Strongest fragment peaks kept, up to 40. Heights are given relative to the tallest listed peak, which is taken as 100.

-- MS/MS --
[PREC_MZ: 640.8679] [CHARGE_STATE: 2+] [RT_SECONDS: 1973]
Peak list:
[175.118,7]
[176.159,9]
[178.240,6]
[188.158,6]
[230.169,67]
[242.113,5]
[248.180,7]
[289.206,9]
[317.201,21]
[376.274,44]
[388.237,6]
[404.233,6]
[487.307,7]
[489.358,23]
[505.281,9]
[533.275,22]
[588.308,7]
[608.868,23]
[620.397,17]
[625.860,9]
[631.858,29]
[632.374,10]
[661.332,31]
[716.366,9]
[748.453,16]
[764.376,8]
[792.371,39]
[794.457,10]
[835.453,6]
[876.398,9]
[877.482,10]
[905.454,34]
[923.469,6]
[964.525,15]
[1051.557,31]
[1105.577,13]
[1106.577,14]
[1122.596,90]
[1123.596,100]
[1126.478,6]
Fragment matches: 376.274: y1 +K(tmt), 489.358: y2 +L, 620.397: y3 +M, 748.453: y4 +Q, 964.525: y6 +SE, 317.201: b1 +(tmt)-S, 404.233: b2 +S, 533.275: b3 +E, 661.332: b4 +Q, 792.371: b5 +M, 905.454: b6 +L, 289.206: a1, 505.281: a3, 764.376: a5, 631.858: prec-H2O++, 230.169: tag ion
Candidate: (tmt)-SSEQMLK(tmt)
Est. probability: 99%
Chemical formula: C49[13C]8H99N11[15N]2O17S
Calculated monoisotopic mass: 1279.7212 Da
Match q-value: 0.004
Protein's organism: Felis catus
Measured neutral mass: 1279.721 Da
Order not fixed by the main ion series: none

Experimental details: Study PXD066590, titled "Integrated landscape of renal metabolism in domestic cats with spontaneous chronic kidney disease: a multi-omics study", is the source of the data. The sample material stems from Felis catus. Proteolysis was carried out with trypsin. Spectra were acquired on Orbitrap Fusion Lumos.